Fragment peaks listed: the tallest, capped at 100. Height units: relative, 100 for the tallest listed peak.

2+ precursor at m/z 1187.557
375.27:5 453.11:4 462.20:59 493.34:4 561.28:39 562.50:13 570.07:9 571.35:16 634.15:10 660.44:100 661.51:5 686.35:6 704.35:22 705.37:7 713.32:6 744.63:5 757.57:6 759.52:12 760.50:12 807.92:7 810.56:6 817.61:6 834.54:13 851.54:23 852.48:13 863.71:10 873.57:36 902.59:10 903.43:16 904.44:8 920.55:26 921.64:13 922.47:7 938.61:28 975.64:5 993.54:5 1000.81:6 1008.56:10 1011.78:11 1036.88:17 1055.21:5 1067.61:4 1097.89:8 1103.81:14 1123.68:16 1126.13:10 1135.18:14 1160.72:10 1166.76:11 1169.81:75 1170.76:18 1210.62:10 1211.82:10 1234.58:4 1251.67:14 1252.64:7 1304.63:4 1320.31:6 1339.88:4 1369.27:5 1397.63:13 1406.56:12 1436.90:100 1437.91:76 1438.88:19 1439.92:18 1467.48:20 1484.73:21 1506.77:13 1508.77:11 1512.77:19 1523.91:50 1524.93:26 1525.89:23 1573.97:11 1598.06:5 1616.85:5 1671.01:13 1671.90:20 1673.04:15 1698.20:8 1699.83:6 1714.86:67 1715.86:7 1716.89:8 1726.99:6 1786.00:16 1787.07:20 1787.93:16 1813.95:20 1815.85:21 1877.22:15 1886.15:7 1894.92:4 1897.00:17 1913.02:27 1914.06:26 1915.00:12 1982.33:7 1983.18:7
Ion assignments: 375.27 (y3), 462.20 (y4), 561.28 (y5), 571.35 (b5-H2O), 660.44 (y6), 661.51 (y6 isotope), 686.35 (b6-H2O), 704.35 (b6), 705.37 (b6 isotope), 759.52 (y7), 851.54 (b7), 852.48 (b7 isotope), 873.57 (y8), 920.55 (b8-H2O), 921.64 (b8-H2O isotope), 938.61 (b8), 1008.56 (y18++), 1036.88 (y9), 1123.68 (y10), 1210.62 (y11), 1234.58 (b11-NH3), 1251.67 (b11), 1252.64 (b11 isotope), 1339.88 (y12), 1436.90 (y13), 1437.91 (y13 isotope), 1506.77 (y14-NH3), 1523.91 (y14), 1524.93 (y14 isotope), 1671.01 (y15), 1714.86 (b15), 1715.86 (b15 isotope), 1786.00 (y16), 1787.07 (y16 isotope), 1813.95 (b16), 1894.92 (b17-H2O), 1897.00 (y17-H2O), 1913.02 (b17), 1914.06 (b17 isotope)
Peptide candidates:
1. [Carbamidomethyl]-TSLTEDFSPESSYNVVVSAER 0.55
2. TSLTE[Carbamidomethyl]DFSPESSYNVVVSAER 0.05
Neutral mass: 2373.099 Da

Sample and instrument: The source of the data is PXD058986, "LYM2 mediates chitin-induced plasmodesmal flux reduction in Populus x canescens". organism=Populus tremula x Populus alba. Sample conditions: strain: INRA 717-1B4; material: leaf; extract: chitin bead affinity pull-down, SDS-PAGE gel slice in-gel tryptic digest. Proteolysis: trypsin. Spectrometer: LTQ Orbitrap Velos. MS2 resolution: low (0.5 m/z tolerance).